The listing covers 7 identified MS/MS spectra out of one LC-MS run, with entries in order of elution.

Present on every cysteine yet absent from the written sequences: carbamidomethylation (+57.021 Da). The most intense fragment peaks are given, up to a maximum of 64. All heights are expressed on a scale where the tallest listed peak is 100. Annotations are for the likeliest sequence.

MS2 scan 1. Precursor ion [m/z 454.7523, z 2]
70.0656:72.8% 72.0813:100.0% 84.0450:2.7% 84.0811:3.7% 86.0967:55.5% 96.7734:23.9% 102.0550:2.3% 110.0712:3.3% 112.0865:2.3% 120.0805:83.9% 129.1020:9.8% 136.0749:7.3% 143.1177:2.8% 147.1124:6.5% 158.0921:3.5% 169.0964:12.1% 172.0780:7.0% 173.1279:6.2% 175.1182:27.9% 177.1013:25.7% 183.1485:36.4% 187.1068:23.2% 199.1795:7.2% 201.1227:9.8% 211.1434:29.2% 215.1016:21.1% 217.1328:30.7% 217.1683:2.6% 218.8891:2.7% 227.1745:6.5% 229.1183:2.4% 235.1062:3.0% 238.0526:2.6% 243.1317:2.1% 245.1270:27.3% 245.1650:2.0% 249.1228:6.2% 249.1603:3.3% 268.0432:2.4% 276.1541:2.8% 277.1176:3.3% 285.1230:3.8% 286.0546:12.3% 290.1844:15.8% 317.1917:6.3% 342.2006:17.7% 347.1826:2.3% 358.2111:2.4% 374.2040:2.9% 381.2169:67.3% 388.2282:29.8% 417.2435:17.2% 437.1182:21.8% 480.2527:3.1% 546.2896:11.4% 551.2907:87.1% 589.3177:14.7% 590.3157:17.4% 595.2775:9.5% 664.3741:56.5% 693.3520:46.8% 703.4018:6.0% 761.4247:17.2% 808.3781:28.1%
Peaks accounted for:
* 175.1182 = y1+ +R
* 317.1917 = y3+ +AA
* 388.2282 = y4+ +A
* 551.2907 = y5+ +Y
* 664.3741 = y6+ +L
* 761.4247 = y7+ +P
* 381.2169 = y7++
* 245.1270 = b2+ +FP
* 358.2111 = b3+ +L
* 158.0921 = y1-NH3+
* 217.1328 = a2+
* 183.1485 = int PL-CO
* 211.1434 = int PL
* 235.1062 = int YA
* 374.2040 = int PLY
* 70.0656 = immonium P
* 86.0967 = immonium L/I
* 112.0865 = immonium R-NH3
* 120.0805 = immonium F
* 136.0749 = immonium Y
Candidate: FPLYAAAR
Probability: 99%
Error: -1.7 ppm | Order taken from the database: none

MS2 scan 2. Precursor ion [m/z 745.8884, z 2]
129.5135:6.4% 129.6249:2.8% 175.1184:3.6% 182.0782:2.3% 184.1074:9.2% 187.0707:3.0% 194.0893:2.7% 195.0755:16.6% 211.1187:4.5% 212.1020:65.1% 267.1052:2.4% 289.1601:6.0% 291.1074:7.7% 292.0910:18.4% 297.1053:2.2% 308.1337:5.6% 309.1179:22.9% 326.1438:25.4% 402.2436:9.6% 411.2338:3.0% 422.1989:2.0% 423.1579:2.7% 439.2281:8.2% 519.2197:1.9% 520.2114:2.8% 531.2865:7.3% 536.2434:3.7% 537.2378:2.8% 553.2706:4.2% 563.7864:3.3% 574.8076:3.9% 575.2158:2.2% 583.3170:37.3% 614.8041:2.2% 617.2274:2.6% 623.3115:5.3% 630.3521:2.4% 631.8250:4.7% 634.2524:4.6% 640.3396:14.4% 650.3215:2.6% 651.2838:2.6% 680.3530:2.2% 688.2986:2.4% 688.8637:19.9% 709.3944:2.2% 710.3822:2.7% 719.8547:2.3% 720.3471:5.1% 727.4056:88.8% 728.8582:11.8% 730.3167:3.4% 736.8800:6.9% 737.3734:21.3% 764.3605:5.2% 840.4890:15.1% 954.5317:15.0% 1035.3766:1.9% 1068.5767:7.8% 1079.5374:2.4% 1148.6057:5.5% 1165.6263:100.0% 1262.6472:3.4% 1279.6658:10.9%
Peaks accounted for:
* 175.1184 = y1+ +R
* 289.1601 = y2+ +N
* 402.2436 = y3+ +L
* 531.2865 = y4+ +E
* 630.3521 = y5+ +V
* 727.4056 = y6+ +P
* 840.4890 = y7+ +L
* 954.5317 = y8+ +N
* 1068.5767 = y9+ +N
* 1165.6263 = y10+ +P
* 583.3170 = y10++
* 1279.6658 = y11+ +N
* 640.3396 = y11++
* 688.8637 = y12++ +P
* 212.1020 = b2+ +NP
* 326.1438 = b3+ +N
* 537.2378 = b5+ +PN
* 651.2838 = b6+ +N
* 764.3605 = b7+ +L
* 709.3944 = y6-H2O+
* 710.3822 = y6-NH3+
* 1148.6057 = y10-NH3+
* 574.8076 = y10-NH3++
* 1262.6472 = y11-NH3+
* 631.8250 = y11-NH3++
* 680.3530 = y12-NH3++
* 194.0893 = b2-H2O+
* 195.0755 = b2-NH3+
* 308.1337 = b3-H2O+
* 309.1179 = b3-NH3+
* 520.2114 = b5-NH3+
* 634.2524 = b6-NH3+
* 184.1074 = a2+
* 736.8800 = precursor-H2O++
* 737.3734 = precursor-NH3++
* 439.2281 = int PNNL
* 650.3215 = int PNPNNL
Candidate: NPNPNNLPVELNR
Probability: 99%
Error: -1.0 ppm | Order taken from the database: none

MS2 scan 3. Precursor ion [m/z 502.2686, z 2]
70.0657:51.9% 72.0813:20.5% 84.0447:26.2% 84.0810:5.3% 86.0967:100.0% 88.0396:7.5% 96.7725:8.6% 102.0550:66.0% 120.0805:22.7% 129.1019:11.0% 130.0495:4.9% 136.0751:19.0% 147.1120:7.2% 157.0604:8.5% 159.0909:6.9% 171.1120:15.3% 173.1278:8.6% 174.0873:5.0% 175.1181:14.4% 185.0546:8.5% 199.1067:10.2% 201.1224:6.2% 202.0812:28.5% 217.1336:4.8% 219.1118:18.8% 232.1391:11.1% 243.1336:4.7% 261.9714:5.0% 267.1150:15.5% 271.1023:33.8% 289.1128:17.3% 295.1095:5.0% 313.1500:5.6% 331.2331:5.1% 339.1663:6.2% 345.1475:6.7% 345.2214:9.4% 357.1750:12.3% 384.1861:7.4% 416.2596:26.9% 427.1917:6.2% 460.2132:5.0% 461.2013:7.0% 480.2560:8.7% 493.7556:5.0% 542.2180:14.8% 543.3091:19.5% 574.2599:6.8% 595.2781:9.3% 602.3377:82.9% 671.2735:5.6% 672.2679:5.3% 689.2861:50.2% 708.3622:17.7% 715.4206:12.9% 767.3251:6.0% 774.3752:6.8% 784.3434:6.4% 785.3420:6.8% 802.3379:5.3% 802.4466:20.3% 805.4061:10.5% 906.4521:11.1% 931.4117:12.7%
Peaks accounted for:
* 175.1181 = y1+ +R
* 232.1391 = y2+ +G
* 345.2214 = y3+ +L
* 416.2596 = y4+ +A
* 602.3377 = y5+ +W
* 715.4206 = y6+ +I
* 802.4466 = y7+ +S
* 202.0812 = b2+ +SN
* 289.1128 = b3+ +S
* 185.0546 = b2-NH3+
* 271.1023 = b3-H2O+
* 384.1861 = b4-H2O+
* 174.0873 = a2+
* 493.7556 = precursor-NH3++
* 86.0967 = immonium L/I
* 159.0909 = immonium W
Candidate: SNSIWALGR
Probability: 99%
Error: -2.0 ppm | Order taken from the database: S1-N2

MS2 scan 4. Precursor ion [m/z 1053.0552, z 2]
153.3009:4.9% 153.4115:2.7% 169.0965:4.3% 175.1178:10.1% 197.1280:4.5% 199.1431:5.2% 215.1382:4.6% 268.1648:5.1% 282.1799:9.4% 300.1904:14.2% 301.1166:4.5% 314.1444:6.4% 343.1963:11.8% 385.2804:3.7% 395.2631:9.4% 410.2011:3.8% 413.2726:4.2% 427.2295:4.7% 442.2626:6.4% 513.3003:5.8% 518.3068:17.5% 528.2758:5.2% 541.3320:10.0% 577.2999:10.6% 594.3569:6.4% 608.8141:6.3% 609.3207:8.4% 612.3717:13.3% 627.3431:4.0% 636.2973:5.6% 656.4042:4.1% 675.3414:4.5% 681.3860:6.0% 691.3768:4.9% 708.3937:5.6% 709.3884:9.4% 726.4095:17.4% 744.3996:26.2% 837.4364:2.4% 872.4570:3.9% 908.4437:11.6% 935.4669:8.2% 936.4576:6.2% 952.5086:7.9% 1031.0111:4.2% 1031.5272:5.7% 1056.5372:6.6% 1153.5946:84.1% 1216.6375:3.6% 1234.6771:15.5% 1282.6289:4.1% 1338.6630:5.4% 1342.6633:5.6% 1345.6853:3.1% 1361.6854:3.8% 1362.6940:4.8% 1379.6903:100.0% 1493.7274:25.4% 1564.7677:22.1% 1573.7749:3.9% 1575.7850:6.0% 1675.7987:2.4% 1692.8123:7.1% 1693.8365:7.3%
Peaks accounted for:
* 175.1178 = y1+ +R
* 518.3068 = y4+ +PFV
* 744.3996 = y6+ +PE
* 872.4570 = y7+ +Q
* 1056.5372 = y9+ +PS
* 1153.5946 = y10+ +P
* 577.2999 = y10++
* 1282.6289 = y11+ +E
* 1379.6903 = y12+ +P
* 1493.7274 = y13+ +N
* 1564.7677 = y14+ +A
* 1692.8123 = y15+ +Q
* 199.1431 = b2+ +VV
* 300.1904 = b3+ +T
* 413.2726 = b4+ +L
* 541.3320 = b5+ +Q
* 612.3717 = b6+ +A
* 726.4095 = b7+ +N
* 952.5086 = b9+ +PE
* 1361.6854 = b13+
* 1675.7987 = y15-NH3+
* 282.1799 = b3-H2O+
* 395.2631 = b4-H2O+
* 594.3569 = b6-H2O+
* 708.3937 = b7-H2O+
* 709.3884 = b7-NH3+
* 385.2804 = a4+
* 197.1280 = int TL-H2O
* 215.1382 = int TL
* 314.1444 = int QAN
* 343.1963 = int TLQ
* 410.2011 = int PPSQ
* 427.2295 = int LQAN
* 442.2626 = int VTLQ
* 636.2973 = int PEPPSQ
* 1362.6940 = b13+ iso1
Candidate: VVTLQANPEPPSQPEPFVR
Probability: 99%
Error: +0.3 ppm | Order taken from the database: P11-S12, P14-E15, P16-V18

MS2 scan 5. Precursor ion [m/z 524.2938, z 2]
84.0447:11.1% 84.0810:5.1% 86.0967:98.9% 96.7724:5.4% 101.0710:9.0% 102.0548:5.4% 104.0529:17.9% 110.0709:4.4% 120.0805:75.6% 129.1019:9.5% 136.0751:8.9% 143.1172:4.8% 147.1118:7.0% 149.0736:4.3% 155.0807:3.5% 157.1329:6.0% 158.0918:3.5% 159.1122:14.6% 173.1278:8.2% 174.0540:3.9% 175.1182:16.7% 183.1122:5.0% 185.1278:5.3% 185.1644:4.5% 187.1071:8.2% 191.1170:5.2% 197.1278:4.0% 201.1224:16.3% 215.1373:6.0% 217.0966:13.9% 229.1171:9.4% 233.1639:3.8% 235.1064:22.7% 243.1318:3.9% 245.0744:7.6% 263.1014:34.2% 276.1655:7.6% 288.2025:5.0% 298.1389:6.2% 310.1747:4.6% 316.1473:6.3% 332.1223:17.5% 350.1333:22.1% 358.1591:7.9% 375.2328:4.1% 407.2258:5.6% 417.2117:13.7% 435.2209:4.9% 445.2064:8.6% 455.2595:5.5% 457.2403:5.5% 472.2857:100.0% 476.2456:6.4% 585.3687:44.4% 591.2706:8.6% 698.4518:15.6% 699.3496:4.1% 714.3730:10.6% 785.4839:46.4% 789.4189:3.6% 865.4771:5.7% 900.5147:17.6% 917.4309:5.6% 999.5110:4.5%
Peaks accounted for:
* 175.1182 = y1+ +R
* 288.2025 = y2+ +I
* 375.2328 = y3+ +S
* 472.2857 = y4+ +P
* 585.3687 = y5+ +L
* 698.4518 = y6+ +L
* 785.4839 = y7+ +S
* 900.5147 = y8+ +D
* 263.1014 = b2+ +FD
* 350.1333 = b3+ +S
* 158.0918 = y1-NH3+
* 455.2595 = y4-NH3+
* 332.1223 = b3-H2O+
* 445.2064 = b4-H2O+
* 235.1064 = a2+
* 173.1278 = int SL-CO
* 183.1122 = int SL-H2O
* 201.1224 = int SL
* 298.1389 = int DSL-H2O
* 316.1473 = int DSL
* 86.0967 = immonium L/I
* 120.0805 = immonium F
Candidate: FDSLLPSIR
Probability: 99%
Error: -2.9 ppm | Order taken from the database: none

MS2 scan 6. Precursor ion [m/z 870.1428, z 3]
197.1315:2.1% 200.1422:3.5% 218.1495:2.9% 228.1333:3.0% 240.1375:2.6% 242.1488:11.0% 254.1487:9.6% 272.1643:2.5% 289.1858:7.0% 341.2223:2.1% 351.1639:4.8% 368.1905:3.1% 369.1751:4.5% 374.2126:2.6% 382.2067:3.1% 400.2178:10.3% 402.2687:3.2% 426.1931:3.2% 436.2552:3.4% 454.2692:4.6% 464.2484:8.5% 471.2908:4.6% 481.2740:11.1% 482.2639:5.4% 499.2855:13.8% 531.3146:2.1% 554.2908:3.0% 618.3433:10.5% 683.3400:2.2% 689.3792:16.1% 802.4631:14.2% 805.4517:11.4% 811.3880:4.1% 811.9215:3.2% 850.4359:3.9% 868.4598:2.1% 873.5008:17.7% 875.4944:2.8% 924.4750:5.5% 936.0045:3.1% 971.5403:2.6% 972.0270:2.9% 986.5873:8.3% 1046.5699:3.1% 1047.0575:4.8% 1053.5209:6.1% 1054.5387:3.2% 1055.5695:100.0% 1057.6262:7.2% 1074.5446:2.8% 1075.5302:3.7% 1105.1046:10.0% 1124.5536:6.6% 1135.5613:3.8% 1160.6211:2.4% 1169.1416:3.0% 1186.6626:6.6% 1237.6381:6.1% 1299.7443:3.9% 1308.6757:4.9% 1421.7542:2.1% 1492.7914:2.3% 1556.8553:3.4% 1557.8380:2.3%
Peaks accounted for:
* 218.1495 = y2+ +AK
* 289.1858 = y3+ +A
* 402.2687 = y4+ +I
* 531.3146 = y5+ +E
* 618.3433 = y6+ +S
* 689.3792 = y7+ +A
* 802.4631 = y8+ +L
* 873.5008 = y9+ +A
* 986.5873 = y10+ +L
* 1057.6262 = y11+ +A
* 1186.6626 = y12+ +E
* 1299.7443 = y13+ +L
* 1556.8553 = y15+ +EQ
* 936.0045 = y18++ +ADK
* 1055.5695 = y21++ +PAA
* 1105.1046 = y22++ +V
* 1169.1416 = y23++ +Q
* 400.2178 = b4+
* 499.2855 = b5+ +V
* 924.4750 = b10+
* 811.9215 = b16++
* 868.4598 = b17++ +L
* 1160.6211 = b23++
* 1046.5699 = y21-H2O++
* 1047.0575 = y21-NH3++
* 254.1487 = b3-H2O+
* 382.2067 = b4-H2O+
* 481.2740 = b5-H2O+
* 482.2639 = b5-NH3+
* 471.2908 = a5+
* 228.1333 = int QV
* 242.1488 = int IQ
* 554.2908 = int PAAADK
Candidate: GTIQVPAAADKEQLEALALASEIAAK
Probability: 99%
Error: -2.1 ppm | Order taken from the database: G1-I3, P6-A8, A9-D10, E12-Q13, A25-K26

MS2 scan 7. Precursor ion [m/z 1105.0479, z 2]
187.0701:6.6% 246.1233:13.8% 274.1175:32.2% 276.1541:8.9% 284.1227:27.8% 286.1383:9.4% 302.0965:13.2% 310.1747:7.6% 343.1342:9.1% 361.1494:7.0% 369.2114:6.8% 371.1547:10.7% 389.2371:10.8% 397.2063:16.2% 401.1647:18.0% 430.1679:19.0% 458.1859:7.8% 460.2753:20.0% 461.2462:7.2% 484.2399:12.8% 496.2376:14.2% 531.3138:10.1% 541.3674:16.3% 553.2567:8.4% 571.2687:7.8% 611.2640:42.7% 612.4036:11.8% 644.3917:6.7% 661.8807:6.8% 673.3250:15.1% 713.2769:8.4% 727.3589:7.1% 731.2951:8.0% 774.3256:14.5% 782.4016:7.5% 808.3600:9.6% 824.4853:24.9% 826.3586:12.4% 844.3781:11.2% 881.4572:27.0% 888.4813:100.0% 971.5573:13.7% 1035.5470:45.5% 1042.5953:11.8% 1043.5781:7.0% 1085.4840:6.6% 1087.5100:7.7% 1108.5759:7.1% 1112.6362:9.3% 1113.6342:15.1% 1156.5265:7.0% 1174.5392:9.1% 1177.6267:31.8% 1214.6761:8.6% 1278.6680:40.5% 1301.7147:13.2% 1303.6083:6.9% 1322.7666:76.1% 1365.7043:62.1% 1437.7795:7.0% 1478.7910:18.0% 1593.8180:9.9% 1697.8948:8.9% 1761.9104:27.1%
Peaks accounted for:
* 276.1541 = y2+ +EK
* 389.2371 = y3+ +L
* 460.2753 = y4+ +A
* 531.3138 = y5+ +A
* 644.3917 = y6+ +L
* 888.4813 = y8+ +PM[+15.9949]
* 1035.5470 = y9+ +F
* 1177.6267 = y11+ +AA
* 1278.6680 = y12+ +T
* 1365.7043 = y13+ +S
* 1478.7910 = y14+ +L
* 1593.8180 = y15+ +D
* 1761.9104 = y17+ +PA
* 881.4572 = y17++
* 274.1175 = b2+ +SW
* 361.1494 = b3+ +S
* 731.2951 = b7+
* 844.3781 = b8+ +L
* 1174.5392 = b12+
* 824.4853 = y8-CH4SO+
* 971.5573 = y9-CH4SO+
* 1042.5953 = y10-CH4SO+
* 1214.6761 = y12-CH4SO+
* 1697.8948 = y17-CH4SO+
* 343.1342 = b3-H2O+
* 430.1679 = b4-H2O+
* 713.2769 = b7-H2O+
* 826.3586 = b8-H2O+
* 1085.4840 = b11-H2O+
* 1156.5265 = b12-H2O+
* 1303.6083 = b13-H2O+
* 246.1233 = a2+
* 187.0701 = int AD
* 284.1227 = int PAD
* 371.1547 = int SPAD
* 397.2063 = int PADL
* 484.2399 = int PADLS
Candidate: SWSSPADLSTAAFPM[+15.9949]LAALEK
Probability: 99%
Error: +1.8 ppm | Order taken from the database: S1-W2, P5-A6, P14-M15, E20-K21

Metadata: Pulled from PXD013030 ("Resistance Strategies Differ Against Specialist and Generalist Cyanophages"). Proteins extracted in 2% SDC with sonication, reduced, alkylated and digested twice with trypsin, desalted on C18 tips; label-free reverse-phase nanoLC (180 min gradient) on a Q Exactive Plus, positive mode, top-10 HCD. Sample conditions: organism: Synechococcus; treatment: cyanophage infection. Peptides were produced with trypsin as the protease. Fragmentation was carried out by HCD.